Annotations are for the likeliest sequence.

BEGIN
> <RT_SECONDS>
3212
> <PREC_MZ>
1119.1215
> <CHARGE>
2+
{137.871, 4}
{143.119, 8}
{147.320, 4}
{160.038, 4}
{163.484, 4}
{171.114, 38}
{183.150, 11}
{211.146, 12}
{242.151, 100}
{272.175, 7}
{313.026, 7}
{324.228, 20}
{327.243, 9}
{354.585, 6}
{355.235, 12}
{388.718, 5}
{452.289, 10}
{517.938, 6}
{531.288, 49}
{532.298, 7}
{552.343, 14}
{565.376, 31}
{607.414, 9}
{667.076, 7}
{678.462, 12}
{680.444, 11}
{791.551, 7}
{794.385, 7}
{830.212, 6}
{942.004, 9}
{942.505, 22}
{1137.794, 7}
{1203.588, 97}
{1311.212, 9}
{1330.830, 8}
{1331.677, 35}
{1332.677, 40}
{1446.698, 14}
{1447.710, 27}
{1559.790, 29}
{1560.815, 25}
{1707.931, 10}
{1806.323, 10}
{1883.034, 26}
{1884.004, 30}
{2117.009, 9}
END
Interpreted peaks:
272.175 y2 +PR
531.288 y5 +STA
1203.588 y11
1331.677 y12 +K
1446.698 y13 +D
1559.790 y14 +L
1883.034 y17 +PLL
942.004 y17²⁺
171.114 b2 +AV
242.151 b3 +A
355.235 b4 +L
452.289 b5 +P
565.376 b6 +L
678.462 b7 +L
791.551 b8 +L
143.119 a2
327.243 a4
183.150 internal LP-CO
211.146 internal LP
324.228 internal LPL
552.343 internal PLLLD
1332.677 y12 isotope
Sequence: AVALPLLLDKPNAQFDSTAPR
Estimated probability: 99%
Lower-ranked matches: none close
Modifications: none
Calculated monoisotopic mass: 2236.2216 Da
Explained intensity: 71%
Protein: Galactosylgalactosylxylosylprotein 3-beta-glucuronosyltransferase 3 (B3GAT3, O94766)
Residues: 257-277

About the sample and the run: Sample from Homo sapiens. The spectra were recorded with HCD fragmentation.